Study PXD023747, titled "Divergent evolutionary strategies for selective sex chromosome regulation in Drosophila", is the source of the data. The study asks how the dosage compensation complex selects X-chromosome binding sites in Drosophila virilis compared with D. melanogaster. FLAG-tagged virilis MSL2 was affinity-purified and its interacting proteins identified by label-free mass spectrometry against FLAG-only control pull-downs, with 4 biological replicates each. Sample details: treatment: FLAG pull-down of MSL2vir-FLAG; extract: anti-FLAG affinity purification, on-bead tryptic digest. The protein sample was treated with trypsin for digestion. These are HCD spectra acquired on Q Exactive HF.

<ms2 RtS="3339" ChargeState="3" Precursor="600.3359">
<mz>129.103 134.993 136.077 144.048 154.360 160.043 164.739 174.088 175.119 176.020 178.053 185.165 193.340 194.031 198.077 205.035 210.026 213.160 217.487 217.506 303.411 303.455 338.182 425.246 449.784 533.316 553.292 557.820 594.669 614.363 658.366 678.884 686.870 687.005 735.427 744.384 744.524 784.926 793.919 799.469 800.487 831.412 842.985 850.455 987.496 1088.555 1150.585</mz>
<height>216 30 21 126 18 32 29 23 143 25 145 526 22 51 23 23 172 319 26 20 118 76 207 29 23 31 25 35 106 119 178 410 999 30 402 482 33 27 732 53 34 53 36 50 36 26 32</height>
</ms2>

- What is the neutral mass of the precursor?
  The m/z less the proton mass (1.00728), all multiplied by 3, is 1797.986 Da.

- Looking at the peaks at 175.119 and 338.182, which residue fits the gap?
  For a gap of 163.063, the match is tyrosine (Y), with residue mass 163.063.

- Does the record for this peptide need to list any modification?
  No modifications to list.

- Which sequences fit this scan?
  VLVDGPLTGVPRQEYR
Certainty: very likely, 90%

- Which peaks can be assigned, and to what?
  immonium Y 136.077 | y_1 175.119 | a_2 185.165 | b_2 213.160 | y_2 338.182 | y_9(2+) 553.292 | y_11(2+) 658.366 | y_12(2+) 686.870 | y_13(2+) 744.384 | y_14(2+) 793.919 | y_6-17 831.412 | y_15(2+) 850.455 | y_8-17 987.496 | y_9-17 1088.555

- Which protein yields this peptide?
  Large ribosomal subunit protein eL14 (RpL14, Q95ZE8), residues 36 to 51.

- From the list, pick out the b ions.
  b2.